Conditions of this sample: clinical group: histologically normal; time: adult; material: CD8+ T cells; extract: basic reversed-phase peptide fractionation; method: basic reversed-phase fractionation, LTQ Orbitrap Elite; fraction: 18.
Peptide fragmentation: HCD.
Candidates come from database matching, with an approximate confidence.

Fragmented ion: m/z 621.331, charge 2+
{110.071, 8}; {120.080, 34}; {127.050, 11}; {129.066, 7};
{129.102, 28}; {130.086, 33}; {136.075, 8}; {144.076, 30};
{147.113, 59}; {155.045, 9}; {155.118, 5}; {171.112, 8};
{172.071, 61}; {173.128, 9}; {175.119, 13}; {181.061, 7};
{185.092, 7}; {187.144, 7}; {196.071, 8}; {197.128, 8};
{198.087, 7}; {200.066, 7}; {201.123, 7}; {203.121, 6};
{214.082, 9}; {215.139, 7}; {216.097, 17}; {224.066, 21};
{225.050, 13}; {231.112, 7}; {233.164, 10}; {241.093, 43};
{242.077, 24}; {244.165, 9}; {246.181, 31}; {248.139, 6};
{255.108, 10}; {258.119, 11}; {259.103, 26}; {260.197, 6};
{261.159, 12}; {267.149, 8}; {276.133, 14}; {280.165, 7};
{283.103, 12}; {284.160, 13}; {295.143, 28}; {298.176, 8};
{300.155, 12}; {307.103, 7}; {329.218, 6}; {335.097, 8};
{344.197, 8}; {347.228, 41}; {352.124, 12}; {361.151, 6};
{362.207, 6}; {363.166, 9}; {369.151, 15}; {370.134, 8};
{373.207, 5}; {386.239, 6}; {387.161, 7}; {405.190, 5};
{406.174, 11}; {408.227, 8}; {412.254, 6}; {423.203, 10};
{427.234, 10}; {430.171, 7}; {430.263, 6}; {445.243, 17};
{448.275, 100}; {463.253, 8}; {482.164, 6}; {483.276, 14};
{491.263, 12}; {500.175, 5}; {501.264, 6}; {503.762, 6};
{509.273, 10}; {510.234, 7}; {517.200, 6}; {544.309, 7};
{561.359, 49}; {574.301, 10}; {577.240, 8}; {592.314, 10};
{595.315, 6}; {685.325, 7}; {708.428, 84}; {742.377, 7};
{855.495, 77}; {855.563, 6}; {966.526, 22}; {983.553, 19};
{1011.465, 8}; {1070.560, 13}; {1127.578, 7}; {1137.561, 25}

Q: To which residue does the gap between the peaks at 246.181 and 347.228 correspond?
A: Gap of 101.047 observed, consistent with residue mass 101.048 for threonine (T).

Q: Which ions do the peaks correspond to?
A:
* 147.11 = y1+ +K
* 246.18 = y2+ +V
* 347.23 = y3+ +T
* 448.28 = y4+ +T
* 561.36 = y5+ +I
* 708.43 = y6+ +F
* 855.50 = y7+ +F
* 983.55 = y8+ +Q
* 172.07 = b2+ +NG
* 259.10 = b3+ +S
* 387.16 = b4+ +Q
* 129.10 = y1-H2O+
* 130.09 = y1-NH3+
* 329.22 = y3-H2O+
* 430.26 = y4-H2O+
* 966.53 = y8-NH3+
* 483.28 = y8-H2O++
* 155.05 = b2-NH3+
* 241.09 = b3-H2O+
* 242.08 = b3-NH3+
* 369.15 = b4-H2O+
* 370.13 = b4-NH3+
* 517.20 = b5-NH3+
* 144.08 = a2+
* 173.13 = int(TV-CO)
* 187.14 = int(IT-CO)
* 197.13 = int(IT-H2O)
* 198.09 = int(SQ-H2O)
* 201.12 = int(TV)
* 215.14 = int(IT)
* 216.10 = int(SQ)
* 233.16 = int(FI-CO)
* 248.14 = int(QF-CO)
* 261.16 = int(FI)
* 267.15 = int(FF-CO)
* 276.13 = int(QF)
* 295.14 = int(FF)
* 344.20 = int(FIT-H2O)
* 362.21 = int(FIT)
* 363.17 = int(SQF)
* 408.23 = int(FFI)
* 423.20 = int(QFF)
* 463.25 = int(FITT)
* 509.27 = int(FFIT)
* 510.23 = int(SQFF)
* 120.08 = F immonium

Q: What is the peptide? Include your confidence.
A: {"NGSQFFITTVK": 0.99}